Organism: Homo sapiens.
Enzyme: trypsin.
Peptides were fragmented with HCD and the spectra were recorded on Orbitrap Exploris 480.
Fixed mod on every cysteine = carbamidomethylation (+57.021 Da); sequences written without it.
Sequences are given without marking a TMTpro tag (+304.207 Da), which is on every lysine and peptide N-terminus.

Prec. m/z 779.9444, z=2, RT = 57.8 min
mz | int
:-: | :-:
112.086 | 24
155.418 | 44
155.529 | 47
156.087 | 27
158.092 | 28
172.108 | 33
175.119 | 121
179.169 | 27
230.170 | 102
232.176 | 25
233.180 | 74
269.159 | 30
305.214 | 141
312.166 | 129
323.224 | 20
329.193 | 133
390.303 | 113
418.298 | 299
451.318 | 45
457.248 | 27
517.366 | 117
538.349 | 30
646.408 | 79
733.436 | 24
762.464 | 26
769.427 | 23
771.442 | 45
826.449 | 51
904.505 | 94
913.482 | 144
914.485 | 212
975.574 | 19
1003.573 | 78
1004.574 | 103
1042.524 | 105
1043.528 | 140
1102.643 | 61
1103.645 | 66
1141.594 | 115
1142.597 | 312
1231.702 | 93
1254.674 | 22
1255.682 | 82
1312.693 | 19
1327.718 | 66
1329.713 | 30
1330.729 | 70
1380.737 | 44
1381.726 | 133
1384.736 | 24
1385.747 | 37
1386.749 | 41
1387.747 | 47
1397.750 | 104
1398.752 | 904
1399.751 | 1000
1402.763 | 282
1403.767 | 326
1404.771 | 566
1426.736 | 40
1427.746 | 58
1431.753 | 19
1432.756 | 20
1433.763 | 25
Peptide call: LVESGGGVVQPGR, 99%
PTMs: only the fixed ones; Explained intensity: 27%; Precursor neutral mass: 1557.874 Da; Specificity: one end was not made by the enzyme; Order not fixed by the main ion series: P11-G12
What each peak is: imm R-17 at 112.086; y1-17 at 158.092; y1 at 175.119; cleaved tag at 305.214; y3-17 at 312.166; y3 at 329.193; a1 at 390.303; b1 at 418.298; y4 at 457.248; b2 at 517.366; b3 at 646.408; b4 at 733.436; y8 at 769.427; y9 at 826.449; b7 at 904.505; y10 at 913.482; a8 at 975.574; b8 at 1003.573; y11 at 1042.524; b9 at 1102.643; b9 iso1 at 1103.645; y12 at 1141.594